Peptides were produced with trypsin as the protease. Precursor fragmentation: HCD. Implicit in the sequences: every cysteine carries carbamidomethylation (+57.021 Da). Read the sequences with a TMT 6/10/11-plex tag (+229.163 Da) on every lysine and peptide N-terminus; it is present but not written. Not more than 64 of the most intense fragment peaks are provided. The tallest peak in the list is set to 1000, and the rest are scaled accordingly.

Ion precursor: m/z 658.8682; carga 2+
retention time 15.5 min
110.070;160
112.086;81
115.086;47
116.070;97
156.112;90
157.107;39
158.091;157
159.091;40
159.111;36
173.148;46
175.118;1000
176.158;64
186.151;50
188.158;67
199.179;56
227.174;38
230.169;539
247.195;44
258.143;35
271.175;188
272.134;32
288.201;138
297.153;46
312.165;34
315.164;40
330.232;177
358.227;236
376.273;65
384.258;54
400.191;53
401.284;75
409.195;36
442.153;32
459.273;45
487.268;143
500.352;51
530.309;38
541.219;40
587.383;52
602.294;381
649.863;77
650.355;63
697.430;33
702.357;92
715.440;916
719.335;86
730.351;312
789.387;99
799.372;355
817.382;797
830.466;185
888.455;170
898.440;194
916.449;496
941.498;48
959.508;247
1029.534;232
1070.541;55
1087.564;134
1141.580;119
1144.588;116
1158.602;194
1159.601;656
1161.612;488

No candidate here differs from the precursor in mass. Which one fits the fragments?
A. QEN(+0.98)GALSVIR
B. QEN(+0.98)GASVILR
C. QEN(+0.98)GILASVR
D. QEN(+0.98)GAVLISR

The answer is B.

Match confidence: very strong
Peak annotations: 175.118 (y1); 288.201 (y2); 401.284 (y3); 500.352 (y4); 587.383 (y5); 715.440 (y7); 830.466 (y8); 959.508 (y9); 358.227 (b1); 487.268 (b2); 602.294 (b3); 730.351 (b5); 817.382 (b6); 916.449 (b7); 1029.534 (b8); 157.107 (y1-H2O); 158.091 (y1-NH3); 271.175 (y2-NH3); 384.258 (y3-NH3); 697.430 (y7-H2O); 941.498 (y9-H2O); 799.372 (b6-H2O); 898.440 (b7-H2O); 330.232 (a1); 459.273 (a2); 702.357 (a5); 789.387 (a6); 888.455 (a7); 649.863 (parent-H2O++); 650.355 (parent-NH3++); 199.179 (int IL-CO); 227.174 (int IL); 258.143 (int ASV); 315.164 (int GASV); 112.086 (R-NH3 immonium); 230.169 (cleaved tag)